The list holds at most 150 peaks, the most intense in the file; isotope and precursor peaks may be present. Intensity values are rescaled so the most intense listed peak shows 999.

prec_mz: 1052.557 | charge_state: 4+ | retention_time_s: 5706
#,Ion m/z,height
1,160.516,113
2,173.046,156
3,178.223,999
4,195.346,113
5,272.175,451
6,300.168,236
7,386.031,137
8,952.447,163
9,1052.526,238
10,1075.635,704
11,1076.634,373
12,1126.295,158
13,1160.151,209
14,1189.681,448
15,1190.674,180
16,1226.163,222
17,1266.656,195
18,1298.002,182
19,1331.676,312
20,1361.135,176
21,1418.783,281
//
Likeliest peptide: WLIGGGREPQGLAEK(+114.04)SPLQTIGEEQTQNPYTELLVLK
Posterior probability: 0.60
Competing matches: nothing close
Precursor neutral mass: 4206.199 Da
Ion assignments: a(2) (272.175), b(2) (300.168), y(9) (1075.635), y(9) M+1 (1076.634), y(10) (1189.681), y(10) M+1 (1190.674), b(23)^2 (1266.656), y(12) (1418.783)

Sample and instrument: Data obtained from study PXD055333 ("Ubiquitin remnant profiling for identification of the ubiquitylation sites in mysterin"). The sample derives from Homo sapiens. Conditions of this sample: strain: HEK293T; material: cells; genotype: mysterin RING finger mutant (H4014N) overexpression; extract: K-ε-GG ubiquitin remnant peptide enrichment. Digested with trypsin. For these measurements the instrument was Orbitrap Fusion Lumos and fragmentation was done by HCD.